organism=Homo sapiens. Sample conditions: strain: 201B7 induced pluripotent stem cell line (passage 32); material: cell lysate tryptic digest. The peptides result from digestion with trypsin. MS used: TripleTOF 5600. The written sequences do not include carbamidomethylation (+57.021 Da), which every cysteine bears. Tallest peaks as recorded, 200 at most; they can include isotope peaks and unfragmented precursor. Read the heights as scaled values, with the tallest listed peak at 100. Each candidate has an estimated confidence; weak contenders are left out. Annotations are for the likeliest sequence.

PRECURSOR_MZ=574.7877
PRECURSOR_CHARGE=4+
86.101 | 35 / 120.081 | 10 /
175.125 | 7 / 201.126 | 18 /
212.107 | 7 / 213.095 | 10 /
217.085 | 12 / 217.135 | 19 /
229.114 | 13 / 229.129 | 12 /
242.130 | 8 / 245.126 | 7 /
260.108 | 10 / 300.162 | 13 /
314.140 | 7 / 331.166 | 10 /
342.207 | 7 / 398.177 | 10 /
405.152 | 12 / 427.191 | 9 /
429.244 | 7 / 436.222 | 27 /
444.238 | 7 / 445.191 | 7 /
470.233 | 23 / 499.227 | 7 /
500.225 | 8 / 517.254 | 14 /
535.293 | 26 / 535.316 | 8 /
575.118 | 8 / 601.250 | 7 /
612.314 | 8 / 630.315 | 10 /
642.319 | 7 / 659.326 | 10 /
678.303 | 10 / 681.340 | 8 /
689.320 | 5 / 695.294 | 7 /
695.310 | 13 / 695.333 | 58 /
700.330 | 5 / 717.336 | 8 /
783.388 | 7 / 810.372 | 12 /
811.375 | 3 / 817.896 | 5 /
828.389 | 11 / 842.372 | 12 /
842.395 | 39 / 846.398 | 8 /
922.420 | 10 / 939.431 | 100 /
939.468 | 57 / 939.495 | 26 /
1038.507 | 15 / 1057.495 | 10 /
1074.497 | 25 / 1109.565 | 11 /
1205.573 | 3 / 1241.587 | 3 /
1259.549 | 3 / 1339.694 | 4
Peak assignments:
m/z 120.081: immonium F
m/z 217.135: internal-PF-CO
m/z 245.126: internal-PF
m/z 260.108: internal-CV
m/z 398.177: b3-H2O
m/z 436.222: y3
m/z 445.191: internal-SELD
m/z 470.233: y7++
m/z 499.227: b4-H2O
m/z 535.293: y4
m/z 612.314: b5-H2O
m/z 630.315: b5
m/z 678.303: y5-NH3
m/z 695.333: y5
m/z 700.330: b6-NH3
m/z 828.389: b7-H2O
m/z 842.395: y6
m/z 846.398: b7
m/z 922.420: y7-NH3
m/z 939.468: y7
m/z 1038.507: y8
m/z 1057.495: b9-NH3
m/z 1074.497: b9
m/z 1109.565: y9
m/z 1241.587: b11-NH3
m/z 1339.694: b12-H2O
Possible peptides: {"WTQTLSELDLAVPFCVNFR": "confident, 99%"}
Calculated monoisotopic mass: 2295.1358 Da; Precursor mass error: -6.1 ppm; Explained intensity: 48%; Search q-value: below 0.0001; Protein: Nuclear migration protein nudC (NUDC, Q9Y266); Neutral mass: 2295.122 Da; Residues whose order the peaks leave open: W1-L5, S6-E7, L8-D9, N17-R19